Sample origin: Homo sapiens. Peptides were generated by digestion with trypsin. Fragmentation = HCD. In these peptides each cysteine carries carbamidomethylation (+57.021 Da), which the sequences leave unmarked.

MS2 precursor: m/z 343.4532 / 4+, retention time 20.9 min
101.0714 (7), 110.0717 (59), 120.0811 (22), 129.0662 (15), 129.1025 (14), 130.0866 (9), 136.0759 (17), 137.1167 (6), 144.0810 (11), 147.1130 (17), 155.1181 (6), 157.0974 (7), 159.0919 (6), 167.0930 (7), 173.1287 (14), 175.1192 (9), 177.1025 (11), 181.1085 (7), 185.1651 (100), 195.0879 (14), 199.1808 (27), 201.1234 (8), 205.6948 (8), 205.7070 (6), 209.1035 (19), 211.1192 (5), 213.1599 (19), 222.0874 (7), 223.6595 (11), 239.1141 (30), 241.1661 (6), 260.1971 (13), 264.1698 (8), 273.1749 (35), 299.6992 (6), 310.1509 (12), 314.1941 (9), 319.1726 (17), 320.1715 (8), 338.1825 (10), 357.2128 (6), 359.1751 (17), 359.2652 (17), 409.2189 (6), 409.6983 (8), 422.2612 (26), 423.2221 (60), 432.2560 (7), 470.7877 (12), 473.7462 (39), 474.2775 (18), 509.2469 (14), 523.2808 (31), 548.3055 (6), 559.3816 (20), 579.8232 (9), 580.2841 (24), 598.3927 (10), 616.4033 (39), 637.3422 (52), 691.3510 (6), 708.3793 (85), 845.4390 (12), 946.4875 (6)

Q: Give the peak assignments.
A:
* 185.17 = a2
* 708.38 = y6
* 423.22 = y7(2+)
* 110.07 = imm. H
* 637.34 = y5
* 473.75 = y8(2+)
* 523.28 = y9(2+)
* 239.11 = internal TH
* 213.16 = b2
* 209.10 = internal HA
* 474.28 = y4
* 147.11 = y1
* 319.17 = y5(2+)
* 136.08 = imm. Y
* 129.10 = y1-H2O
* 173.13 = internal VT-CO
* 845.44 = y7
* 310.15 = internal THA
* 338.18 = internal VTH
* 130.09 = y1-NH3
* 579.82 = y10(2+)
* 320.17 = internal VTH-H2O
* 201.12 = internal VT
* 181.11 = internal HA-CO
* 409.22 = internal VTHA
* 691.35 = y6-NH3
* 946.49 = y8
* 211.12 = internal TH-CO

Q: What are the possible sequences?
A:
1. VIIVTHAYGNRK, probability 99%

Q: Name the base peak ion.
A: Ion: a2. m/z: 185.1651. Corresponds to the first 2 residues (VI), charge 1+, minus CO.

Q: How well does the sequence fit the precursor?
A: Using the theoretical m/z of 343.4530, one obtains an error of +0.5 ppm.

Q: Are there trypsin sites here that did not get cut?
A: Missed after R11; count 1.

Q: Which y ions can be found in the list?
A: y1, y4, y5, y6, y7, y8, y9 and y10.